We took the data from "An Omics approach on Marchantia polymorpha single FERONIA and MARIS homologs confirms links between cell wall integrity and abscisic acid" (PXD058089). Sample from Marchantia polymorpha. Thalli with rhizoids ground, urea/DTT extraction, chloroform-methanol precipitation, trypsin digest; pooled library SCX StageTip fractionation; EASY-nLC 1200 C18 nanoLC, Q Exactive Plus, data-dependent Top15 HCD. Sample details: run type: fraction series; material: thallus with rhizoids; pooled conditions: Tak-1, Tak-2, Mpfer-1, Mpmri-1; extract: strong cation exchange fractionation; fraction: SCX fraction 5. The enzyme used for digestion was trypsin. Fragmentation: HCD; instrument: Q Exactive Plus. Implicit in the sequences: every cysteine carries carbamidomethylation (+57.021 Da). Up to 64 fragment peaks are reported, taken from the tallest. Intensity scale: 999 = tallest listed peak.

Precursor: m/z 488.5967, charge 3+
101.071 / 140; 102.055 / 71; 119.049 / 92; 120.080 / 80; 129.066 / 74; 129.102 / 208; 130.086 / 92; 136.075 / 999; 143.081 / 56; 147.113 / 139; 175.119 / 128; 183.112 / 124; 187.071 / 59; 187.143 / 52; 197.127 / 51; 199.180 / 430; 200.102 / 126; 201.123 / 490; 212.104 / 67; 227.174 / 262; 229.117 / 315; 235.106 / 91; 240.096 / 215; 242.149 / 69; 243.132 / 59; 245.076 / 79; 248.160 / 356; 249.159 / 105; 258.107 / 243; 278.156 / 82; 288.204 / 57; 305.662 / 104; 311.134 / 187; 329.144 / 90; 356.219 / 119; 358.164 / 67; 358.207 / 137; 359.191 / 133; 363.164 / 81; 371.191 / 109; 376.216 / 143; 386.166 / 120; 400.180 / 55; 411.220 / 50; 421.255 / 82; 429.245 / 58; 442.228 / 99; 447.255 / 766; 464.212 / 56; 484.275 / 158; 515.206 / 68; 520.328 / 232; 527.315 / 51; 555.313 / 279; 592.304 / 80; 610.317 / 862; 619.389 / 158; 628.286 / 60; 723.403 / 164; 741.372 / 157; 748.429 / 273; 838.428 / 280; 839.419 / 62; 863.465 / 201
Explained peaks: 147.113: y1+, 248.160: y2+, 376.216: y3+, 447.255: y4+, 610.317: y5+, 305.662: y5++, 723.403: y6+, 838.428: y7+, 227.174: b2+, 356.219: b3+, 484.275: b4+, 555.313: b5+, 741.372: b7+, 129.102: y1-H2O+, 130.086: y1-NH3+, 358.207: y3-H2O+, 359.191: y3-NH3+, 429.245: y4-H2O+, 592.304: y5-H2O+, 199.180: a2+, 527.315: a5+, 143.081: AA internal, 187.071: AD internal, 200.102: QA internal, 201.123: DL-CO internal, 229.117: DL internal, 235.106: YA internal, 240.096: EQ-H2O internal, 243.132: IE internal, 258.107: EQ internal, 311.134: EQA-H2O internal, 329.144: EQA internal, 363.164: YAQ internal, 371.191: IEQ internal, 386.166: QAAD internal, 400.180: EQAA internal, 442.228: IEQA internal, 464.212: YAQT internal, 101.071: imm. Q, 102.055: imm. E, 136.075: imm. Y
Proposed sequence: LIEQAADLYAQTK
Match confidence: 0.99
Formula: C65H106N16O22
Monoisotopic mass: 1462.7668 Da
Precursor error: +1.0 ppm
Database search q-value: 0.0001
Order not fixed by the main ion series: none